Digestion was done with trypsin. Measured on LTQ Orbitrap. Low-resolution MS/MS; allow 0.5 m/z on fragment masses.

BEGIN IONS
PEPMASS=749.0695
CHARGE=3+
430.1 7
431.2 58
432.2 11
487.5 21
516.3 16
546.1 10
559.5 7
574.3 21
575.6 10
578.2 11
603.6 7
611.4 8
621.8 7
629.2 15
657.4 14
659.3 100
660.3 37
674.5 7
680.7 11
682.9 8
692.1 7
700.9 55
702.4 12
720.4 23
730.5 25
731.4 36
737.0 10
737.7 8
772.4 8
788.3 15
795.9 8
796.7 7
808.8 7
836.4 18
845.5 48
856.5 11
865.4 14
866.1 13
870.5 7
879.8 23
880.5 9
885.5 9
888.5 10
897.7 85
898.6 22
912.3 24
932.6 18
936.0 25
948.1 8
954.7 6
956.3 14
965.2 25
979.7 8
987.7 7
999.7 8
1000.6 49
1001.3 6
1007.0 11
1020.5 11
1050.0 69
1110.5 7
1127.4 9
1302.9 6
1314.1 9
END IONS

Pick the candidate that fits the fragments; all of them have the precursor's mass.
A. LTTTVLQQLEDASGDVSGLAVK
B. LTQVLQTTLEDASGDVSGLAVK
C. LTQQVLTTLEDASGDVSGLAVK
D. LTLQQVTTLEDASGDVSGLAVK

Which one? A, LTTTVLQQLEDASGDVSGLAVK. Matches among the b and y ions: 16 for A, 12 for B, 12 for C and 12 for D.

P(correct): 0.99
Fragment assignments:
| m/z | ion |
|---|---|
| 430.1 | y4 |
| 487.5 | y5 |
| 516.3 | b5 |
| 574.3 | y6 |
| 611.4 | b6-18 |
| 621.8 | b11(2+) |
| 629.2 | b6 |
| 657.4 | b12(2+) |
| 680.7 | y14(2+) |
| 700.9 | b13(2+) |
| 720.4 | b14-18(2+) |
| 788.3 | y8 |
| 808.8 | y16(2+) |
| 836.4 | b16(2+) |
| 845.5 | y9 |
| 856.5 | y17-18(2+) |
| 865.4 | y17(2+) |
| 879.8 | b17(2+) |
| 885.5 | b8 |
| 932.6 | y10 |
| 965.2 | b19(2+) |
| 1000.6 | b20(2+) |
| 1050.0 | b21(2+) |
| 1110.5 | b10-17 |
| 1127.4 | b10 |